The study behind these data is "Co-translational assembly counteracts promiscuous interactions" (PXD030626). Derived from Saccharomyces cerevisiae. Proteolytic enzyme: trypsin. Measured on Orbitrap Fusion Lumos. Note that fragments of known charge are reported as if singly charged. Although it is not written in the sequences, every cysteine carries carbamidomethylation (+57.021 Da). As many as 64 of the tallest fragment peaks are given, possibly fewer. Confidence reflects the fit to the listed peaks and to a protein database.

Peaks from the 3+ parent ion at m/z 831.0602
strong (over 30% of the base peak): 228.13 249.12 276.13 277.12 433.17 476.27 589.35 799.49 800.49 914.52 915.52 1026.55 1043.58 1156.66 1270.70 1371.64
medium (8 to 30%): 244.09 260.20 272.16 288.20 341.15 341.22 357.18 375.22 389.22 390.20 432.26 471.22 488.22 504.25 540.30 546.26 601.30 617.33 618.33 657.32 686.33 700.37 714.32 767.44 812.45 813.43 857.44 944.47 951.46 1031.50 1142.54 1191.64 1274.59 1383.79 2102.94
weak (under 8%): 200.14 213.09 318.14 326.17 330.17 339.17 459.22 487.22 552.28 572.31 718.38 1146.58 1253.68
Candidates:
#1 FQIPGYDPTTPDQSSSISEFFK 90%
Molecular formula: C114H163N25O38 | Theoretical neutral mass: 2490.1591 Da | Explained intensity: 15% | Bonds covered: 8 of 21 | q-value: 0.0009 | Species: Saccharomyces cerevisiae | Specificity: one end was not made by the enzyme | Stretches of unproven order: F1-Q2, P4-T10, D12-Q13, S16-I17, S18-K22
Fragment ions:
1371.64 y12+
276.13 b2+
1031.50 y9+
657.32 y5+
686.33 y12++
1274.59 y11+
944.47 y8+
857.44 y7+
389.22 b3+
1142.54 y10-NH3+
2102.94 y19+
552.28 y4-H2O+